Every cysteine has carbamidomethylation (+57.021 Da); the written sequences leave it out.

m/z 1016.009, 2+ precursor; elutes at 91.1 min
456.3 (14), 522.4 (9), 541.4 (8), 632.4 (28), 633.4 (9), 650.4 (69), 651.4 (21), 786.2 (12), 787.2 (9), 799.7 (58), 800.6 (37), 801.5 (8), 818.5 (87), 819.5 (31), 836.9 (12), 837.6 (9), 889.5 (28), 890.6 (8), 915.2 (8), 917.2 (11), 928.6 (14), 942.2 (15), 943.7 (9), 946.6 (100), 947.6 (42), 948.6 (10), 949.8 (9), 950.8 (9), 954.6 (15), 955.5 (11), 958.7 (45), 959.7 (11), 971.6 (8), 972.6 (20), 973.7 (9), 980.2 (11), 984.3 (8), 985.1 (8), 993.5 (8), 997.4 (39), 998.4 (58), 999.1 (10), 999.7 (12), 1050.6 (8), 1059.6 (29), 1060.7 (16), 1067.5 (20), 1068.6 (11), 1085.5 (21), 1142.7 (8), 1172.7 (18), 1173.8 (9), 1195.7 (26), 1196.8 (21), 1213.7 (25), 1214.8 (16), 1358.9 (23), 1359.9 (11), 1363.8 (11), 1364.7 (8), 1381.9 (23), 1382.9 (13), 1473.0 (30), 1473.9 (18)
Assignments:
y(4): 456.3
b(6)-H2O: 541.4
y(6)-H2O: 632.4
y(6): 650.4
y(6) isotope: 651.4
y(8): 818.5
y(8) isotope: 819.5
y(9): 889.5
y(9) isotope: 890.6
y(19)++: 915.2
y(10): 946.6
y(10) isotope: 947.6
b(10)-H2O: 954.6
y(20)++: 958.7
b(10): 972.6
b(10) isotope: 973.7
y(11): 1059.6
y(11) isotope: 1060.7
b(11)-H2O: 1067.5
b(11): 1085.5
b(12): 1142.7
y(12): 1172.7
y(12) isotope: 1173.8
b(13)-H2O: 1195.7
b(13)-H2O isotope: 1196.8
b(13): 1213.7
b(13) isotope: 1214.8
y(14): 1358.9
y(14) isotope: 1359.9
b(15)-H2O: 1363.8
y(15): 1473.0
y(15) isotope: 1473.9
Rank 1: DSGVTVNGELIGAPAPPN[Deamidated]GHK
Conf.: strong, 90%
Next best: none found
Formula: C87H139N25O31
Monoisotopic mass: 2030.0069 Da
Bonds covered: 11 of 20
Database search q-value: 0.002
Neutral mass: 2030.003 Da

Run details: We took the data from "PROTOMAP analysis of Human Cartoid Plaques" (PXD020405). Sample from Homo sapiens. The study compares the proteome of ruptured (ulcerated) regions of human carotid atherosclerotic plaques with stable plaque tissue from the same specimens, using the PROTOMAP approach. Sample details: material: carotid atherosclerotic plaque tissue; clinical group: carotid atherosclerosis; method: SDS-PAGE in-gel tryptic digest, label-free LC-MS/MS; fraction: gel band 15. Digested with trypsin. Peptides were fragmented with CID. Fragment tolerance: 0.5 m/z.